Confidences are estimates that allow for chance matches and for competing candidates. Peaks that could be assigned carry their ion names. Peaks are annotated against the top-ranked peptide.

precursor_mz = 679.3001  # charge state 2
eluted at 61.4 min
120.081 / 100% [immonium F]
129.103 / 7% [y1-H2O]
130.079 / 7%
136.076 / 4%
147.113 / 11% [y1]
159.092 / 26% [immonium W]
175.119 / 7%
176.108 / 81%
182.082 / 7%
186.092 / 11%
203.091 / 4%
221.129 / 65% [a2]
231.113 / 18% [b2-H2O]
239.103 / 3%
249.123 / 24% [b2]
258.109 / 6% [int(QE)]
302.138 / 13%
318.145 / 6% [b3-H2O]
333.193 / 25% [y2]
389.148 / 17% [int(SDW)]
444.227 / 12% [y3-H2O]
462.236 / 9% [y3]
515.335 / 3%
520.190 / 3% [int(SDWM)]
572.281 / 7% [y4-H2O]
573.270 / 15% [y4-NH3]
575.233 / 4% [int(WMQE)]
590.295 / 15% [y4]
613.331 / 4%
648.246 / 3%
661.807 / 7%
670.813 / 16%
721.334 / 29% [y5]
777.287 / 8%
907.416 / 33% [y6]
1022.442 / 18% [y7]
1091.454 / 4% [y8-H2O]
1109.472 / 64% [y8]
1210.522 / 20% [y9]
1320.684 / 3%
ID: FTSDWMQEWK
Confidence: secure, 99%
PTMs: none
Monoisotopic mass: 1356.5809 Da
Precursor mass error: +3.5 ppm
Bond coverage: 9 of 9
From protein: Ketol-acid reductoisomerase (NADP(+)) (ilvC, Q57CC7)
Organism: Brucella abortus
Order not fixed by the main ion series: none

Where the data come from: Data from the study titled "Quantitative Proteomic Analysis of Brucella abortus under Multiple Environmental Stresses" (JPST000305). The sample is from Brucella abortus. Conditions of this sample: strain: 104-M; material: cells. Digestion enzyme: trypsin. The instrument in this experiment was Q Exactive.